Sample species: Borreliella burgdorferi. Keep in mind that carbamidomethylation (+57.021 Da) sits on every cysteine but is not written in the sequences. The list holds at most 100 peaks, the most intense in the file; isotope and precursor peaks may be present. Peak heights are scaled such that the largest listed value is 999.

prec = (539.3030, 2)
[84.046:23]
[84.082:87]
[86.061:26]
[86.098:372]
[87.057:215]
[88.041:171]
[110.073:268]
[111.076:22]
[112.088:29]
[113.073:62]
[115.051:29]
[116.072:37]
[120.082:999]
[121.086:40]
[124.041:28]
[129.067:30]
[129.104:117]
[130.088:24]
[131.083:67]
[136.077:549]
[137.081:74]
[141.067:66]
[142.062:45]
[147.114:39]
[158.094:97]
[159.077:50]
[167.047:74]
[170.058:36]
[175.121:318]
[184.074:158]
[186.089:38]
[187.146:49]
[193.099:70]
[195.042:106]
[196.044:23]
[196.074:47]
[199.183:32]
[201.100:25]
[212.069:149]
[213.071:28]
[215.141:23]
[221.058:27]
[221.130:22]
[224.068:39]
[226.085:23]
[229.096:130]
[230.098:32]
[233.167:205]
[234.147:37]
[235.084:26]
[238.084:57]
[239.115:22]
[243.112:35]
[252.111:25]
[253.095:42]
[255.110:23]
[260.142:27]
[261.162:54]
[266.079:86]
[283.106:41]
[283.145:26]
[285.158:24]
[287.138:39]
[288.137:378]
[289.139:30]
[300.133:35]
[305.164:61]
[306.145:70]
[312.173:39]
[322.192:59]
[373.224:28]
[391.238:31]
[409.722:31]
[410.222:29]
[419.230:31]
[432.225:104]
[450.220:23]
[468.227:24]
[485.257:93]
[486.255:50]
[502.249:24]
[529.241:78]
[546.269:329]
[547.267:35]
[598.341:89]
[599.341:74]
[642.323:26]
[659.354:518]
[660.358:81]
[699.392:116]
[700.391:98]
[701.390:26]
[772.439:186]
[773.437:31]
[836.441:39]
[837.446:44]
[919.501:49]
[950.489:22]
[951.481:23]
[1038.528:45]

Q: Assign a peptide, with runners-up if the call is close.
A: [Acetyl]-FNKNLKSGK
Match probability: 95%
Alternative assignments: nothing close

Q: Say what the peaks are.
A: 84.082 -> immonium K-NH3 | 86.098 -> immonium L/I | 87.057 -> immonium N | 120.082 -> immonium F | 121.086 -> immonium F 13C | 129.104 -> y1-H2O | 130.088 -> y1-NH3 | 147.114 -> y1 | 432.225 -> b3 | 529.241 -> b4-NH3 | 546.269 -> b4 | 547.267 -> b4 13C | 642.323 -> b5-NH3 | 659.354 -> b5 | 660.358 -> b5 13C

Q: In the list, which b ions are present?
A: b3, b4 and b5.